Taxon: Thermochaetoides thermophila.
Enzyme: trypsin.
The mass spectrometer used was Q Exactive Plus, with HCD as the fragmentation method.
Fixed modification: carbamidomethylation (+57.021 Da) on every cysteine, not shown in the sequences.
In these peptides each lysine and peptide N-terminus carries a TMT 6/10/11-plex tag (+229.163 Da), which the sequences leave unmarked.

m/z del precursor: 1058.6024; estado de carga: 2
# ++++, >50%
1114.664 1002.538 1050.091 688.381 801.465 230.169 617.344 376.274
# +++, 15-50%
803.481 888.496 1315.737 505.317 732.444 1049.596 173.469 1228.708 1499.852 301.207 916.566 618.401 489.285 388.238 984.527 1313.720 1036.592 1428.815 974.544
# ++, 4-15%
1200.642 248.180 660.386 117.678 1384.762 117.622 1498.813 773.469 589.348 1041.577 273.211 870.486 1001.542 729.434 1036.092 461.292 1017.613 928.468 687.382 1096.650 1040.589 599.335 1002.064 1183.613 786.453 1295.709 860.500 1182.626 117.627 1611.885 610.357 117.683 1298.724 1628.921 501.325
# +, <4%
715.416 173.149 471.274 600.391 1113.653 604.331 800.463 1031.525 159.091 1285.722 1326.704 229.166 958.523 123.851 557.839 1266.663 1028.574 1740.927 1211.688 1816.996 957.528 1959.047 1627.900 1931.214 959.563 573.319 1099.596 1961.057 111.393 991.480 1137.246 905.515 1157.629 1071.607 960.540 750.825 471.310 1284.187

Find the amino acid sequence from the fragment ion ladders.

Precursor m/z 1058.6024 at 2+ works out to 2115.190 Da neutral mass.

y series read C-terminus first; origin at water plus a proton (19.018):
y1 376.274: +357.256 = K(+229.16)
y2 505.317: +129.043 = E
y3 618.401: +113.084 = L/I
y4 732.444: +114.043 = N
y5 803.481: +71.037 = A
y6 916.566: +113.085 = L/I
y7 1017.613: +101.047 = T
y8 1114.664: +97.051 = P
y9 1228.708: +114.044 = N
y10 1315.737: +87.029 = S
y11 1428.815: +113.078 = L/I
y12 1499.852: +71.037 = A
MH+ - last y ion: 616.35 = an unassigned stretch

Series: b; read from: N-terminus; start: a proton (1.007):
b1 301.207: +300.200 = A with the terminal +229.16
b2 388.238: +87.031 = S
b3 489.285: +101.047 = T
b4 617.344: +128.059 = Q
b5 688.381: +71.037 = A
b6 801.465: +113.084 = L/I
b7 888.496: +87.031 = S
b8 1002.538: +114.042 = N
b9 1099.596: +97.058 = P
b10 1200.642: +101.046 = T
b11 1313.720: +113.078 = L/I
b12 1384.762: +71.042 = A
b13 1498.813: +114.051 = N
b14 1611.885: +113.072 = L/I
b15 1740.927: +129.042 = E
From the last b ion to the whole peptide (MH+ - H2O): 357.26 = K(+229.16)

The peptide in the match is ASTQALSNPTLANIEK, at 2115.194 Da by calculation. The steps do not tell L from I, so the letters chosen there are not shown by the ladders.

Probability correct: 99%
Interpreted peaks: 230.17 (intact tag), 273.21 (a1), 301.21 (b1), 376.27 (y1), 388.24 (b2), 461.29 (a3), 471.27 (b3-H2O), 489.29 (b3), 505.32 (y2), 557.84 (y8 2+), 589.35 (a4), 599.34 (b4-H2O), 600.39 (y3-H2O), 610.36 (internal PTLANI), 617.34 (b4), 618.40 (y3), 660.39 (a5), 688.38 (b5), 715.42 (y4-NH3), 732.44 (y4), 773.47 (a6), 786.45 (y5-NH3), 801.47 (b6), 803.48 (y5), 860.50 (a7), 870.49 (b7-H2O), 888.50 (b7), 916.57 (y6), 974.54 (a8), 984.53 (b8-H2O), 1002.54 (b8), 1017.61 (y7), 1049.60 (prec-H2O 2+), 1050.09 (prec-NH3 2+), 1096.65 (y8-H2O), 1099.60 (b9), 1114.66 (y8), 1182.63 (b10-H2O), 1183.61 (b10-NH3), 1200.64 (b10), 1211.69 (y9-NH3), 1228.71 (y9), 1285.72 (a11), 1295.71 (b11-H2O), 1313.72 (b11), 1315.74 (y10), 1384.76 (b12), 1428.82 (y11), 1498.81 (b13), 1499.85 (y12), 1611.89 (b14), 1740.93 (b15)